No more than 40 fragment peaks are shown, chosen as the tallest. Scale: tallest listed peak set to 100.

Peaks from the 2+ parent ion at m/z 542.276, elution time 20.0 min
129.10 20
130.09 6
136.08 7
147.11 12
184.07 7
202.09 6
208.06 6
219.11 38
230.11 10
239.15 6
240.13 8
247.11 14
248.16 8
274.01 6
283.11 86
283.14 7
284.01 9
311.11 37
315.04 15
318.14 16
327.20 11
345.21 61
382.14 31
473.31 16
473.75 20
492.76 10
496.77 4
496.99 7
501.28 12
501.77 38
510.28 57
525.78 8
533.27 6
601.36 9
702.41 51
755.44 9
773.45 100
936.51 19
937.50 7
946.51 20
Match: M[+15.9949]YATQKPTK
Estimated probability: 99%
Also possible: none close
Mods: oxidation on M1
Formula: C47H78N12O15S
Monoisotopic mass: 1082.5430 Da
Bond coverage: 8 of 8
Source protein: Chromaffin granule amine transporter (SLC18A1, P54219)
Position in protein: 501-509
Precursor neutral mass: 1082.537 Da
Order not shown by the fragments: none
Annotation:
129.10 20 y1-H2O
130.09 6 y1-NH3
136.08 7 Imm-Y
147.11 12 y1
184.07 7 unknown
202.09 6 unknown
208.06 6 unknown
219.11 38 unknown
230.11 10 internal TQ
239.15 6 unknown
240.13 8 unknown
247.11 14 b2-CH4SO
248.16 8 y2
274.01 6 unknown
283.11 86 a2
283.14 7 unknown
284.01 9 unknown
311.11 37 b2
315.04 15 unknown
318.14 16 b3-CH4SO
327.20 11 y3-H2O
345.21 61 y3
382.14 31 b3
473.31 16 y4
473.75 20 unknown
492.76 10 unknown
496.77 4 unknown
496.99 7 unknown
501.28 12 unknown
501.77 38 unknown
510.28 57 prec-CH4SO++
525.78 8 unknown
533.27 6 prec-H2O++
601.36 9 y5
702.41 51 y6
755.44 9 y7-H2O
773.45 100 y7
936.51 19 y8
937.50 7 unknown
946.51 20 unknown

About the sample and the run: Sample organism: Homo sapiens. The enzyme used for digestion was trypsin. Fragmented by HCD.